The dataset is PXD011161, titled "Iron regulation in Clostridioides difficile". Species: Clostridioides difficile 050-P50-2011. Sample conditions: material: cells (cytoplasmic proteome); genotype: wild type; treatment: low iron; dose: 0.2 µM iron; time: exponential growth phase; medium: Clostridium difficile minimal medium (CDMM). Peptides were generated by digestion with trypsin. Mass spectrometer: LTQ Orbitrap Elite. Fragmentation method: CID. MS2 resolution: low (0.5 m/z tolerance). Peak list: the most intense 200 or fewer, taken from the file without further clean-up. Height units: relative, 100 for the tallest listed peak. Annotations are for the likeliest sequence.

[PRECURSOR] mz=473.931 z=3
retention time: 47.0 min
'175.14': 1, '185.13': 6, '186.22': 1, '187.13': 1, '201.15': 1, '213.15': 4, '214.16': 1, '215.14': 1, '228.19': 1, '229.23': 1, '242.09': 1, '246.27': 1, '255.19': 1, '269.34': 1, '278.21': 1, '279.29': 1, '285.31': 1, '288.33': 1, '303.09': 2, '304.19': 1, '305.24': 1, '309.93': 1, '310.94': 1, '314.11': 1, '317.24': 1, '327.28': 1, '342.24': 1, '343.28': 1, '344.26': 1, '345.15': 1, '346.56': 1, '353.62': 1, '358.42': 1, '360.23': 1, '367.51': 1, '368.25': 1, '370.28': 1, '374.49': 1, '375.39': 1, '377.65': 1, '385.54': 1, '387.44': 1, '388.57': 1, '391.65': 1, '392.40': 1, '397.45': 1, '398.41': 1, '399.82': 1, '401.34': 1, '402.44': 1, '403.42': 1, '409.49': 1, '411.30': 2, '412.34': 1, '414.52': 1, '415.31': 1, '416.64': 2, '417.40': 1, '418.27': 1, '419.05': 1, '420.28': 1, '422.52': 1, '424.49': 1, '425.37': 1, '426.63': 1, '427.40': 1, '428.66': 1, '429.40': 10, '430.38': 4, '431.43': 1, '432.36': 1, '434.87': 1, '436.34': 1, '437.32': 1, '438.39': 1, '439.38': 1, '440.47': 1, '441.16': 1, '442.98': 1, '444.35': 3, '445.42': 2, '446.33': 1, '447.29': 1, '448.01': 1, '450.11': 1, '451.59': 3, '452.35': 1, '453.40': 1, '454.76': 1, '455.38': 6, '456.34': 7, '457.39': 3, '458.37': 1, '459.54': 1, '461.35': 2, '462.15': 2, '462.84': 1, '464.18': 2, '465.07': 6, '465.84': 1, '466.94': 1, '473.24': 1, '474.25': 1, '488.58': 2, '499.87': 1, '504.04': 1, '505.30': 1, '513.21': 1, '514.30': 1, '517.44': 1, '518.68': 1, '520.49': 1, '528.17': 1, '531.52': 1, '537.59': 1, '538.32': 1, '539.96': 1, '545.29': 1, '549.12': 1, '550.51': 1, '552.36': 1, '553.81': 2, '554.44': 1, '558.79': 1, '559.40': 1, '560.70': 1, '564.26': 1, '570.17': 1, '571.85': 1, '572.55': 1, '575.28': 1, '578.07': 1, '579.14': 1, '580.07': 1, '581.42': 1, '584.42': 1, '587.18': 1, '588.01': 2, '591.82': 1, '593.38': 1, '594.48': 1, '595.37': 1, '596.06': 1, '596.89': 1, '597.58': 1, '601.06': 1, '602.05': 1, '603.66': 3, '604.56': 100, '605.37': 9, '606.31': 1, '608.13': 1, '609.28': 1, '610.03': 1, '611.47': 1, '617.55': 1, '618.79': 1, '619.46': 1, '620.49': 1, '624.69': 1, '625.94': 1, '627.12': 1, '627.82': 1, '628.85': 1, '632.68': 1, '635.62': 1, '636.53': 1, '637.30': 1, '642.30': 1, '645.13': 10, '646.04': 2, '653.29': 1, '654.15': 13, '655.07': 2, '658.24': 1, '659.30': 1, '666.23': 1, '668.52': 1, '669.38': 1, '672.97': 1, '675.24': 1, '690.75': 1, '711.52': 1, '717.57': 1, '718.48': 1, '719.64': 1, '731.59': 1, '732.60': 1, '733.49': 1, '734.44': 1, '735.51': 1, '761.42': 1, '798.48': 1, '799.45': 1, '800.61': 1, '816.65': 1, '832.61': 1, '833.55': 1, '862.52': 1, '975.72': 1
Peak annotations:
y8++	488.58
y9++ +M	553.81
y11++ +VT	654.15
b2+ +IV	213.15
y11-H2O++	645.13
a2+	185.13
y10++ or y5+	604.56
Interpretation: IVTMIEESEKLK - very strong, 99%
Mods: none; Molecular formula: C62H110N14O21S; Calculated mass: 1418.7691 Da; Backbone bonds with an ion: 4 of 11; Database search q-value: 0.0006; Taxon: Clostridioides difficile; Measured neutral mass: 1418.771 Da; Residues whose order the peaks leave open: I5-K12